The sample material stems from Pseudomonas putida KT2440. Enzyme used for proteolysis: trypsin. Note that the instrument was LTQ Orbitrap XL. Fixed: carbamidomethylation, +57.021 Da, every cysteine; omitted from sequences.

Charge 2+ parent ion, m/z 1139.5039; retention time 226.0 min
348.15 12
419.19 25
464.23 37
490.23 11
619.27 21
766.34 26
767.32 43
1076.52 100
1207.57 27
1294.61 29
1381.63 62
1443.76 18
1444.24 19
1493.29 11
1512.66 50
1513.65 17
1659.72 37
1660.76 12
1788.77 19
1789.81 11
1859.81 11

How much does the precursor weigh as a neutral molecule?
Multiplying (m/z − 1.00728) by 2 gives a neutral mass of 2276.993 Da.

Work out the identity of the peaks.
y10 = 1076.52; y13 = 1381.63; y14 = 1512.66; y7 = 767.32; y4 = 464.23; y15 = 1659.72; y12 = 1294.61; y11 = 1207.57; b7 = 766.34; b4 = 419.19; b6 = 619.27; y16 = 1788.77; b3 = 348.15; y17 = 1859.81; b5 = 490.23

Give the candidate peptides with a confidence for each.
* SPYAAEFMSSMPLVGMDGTMR - 99%

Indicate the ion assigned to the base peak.
The signal at m/z 1076.52 is annotated y10: the last 10 residues (PLVGMDGTMR), charge 1+.

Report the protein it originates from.
D-alanyl-D-alanine carboxypeptidase (dacB, Q88L37), residues 375 to 395.

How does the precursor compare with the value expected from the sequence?
That is an error of -0.3 ppm, since the calculated m/z is 1139.5042.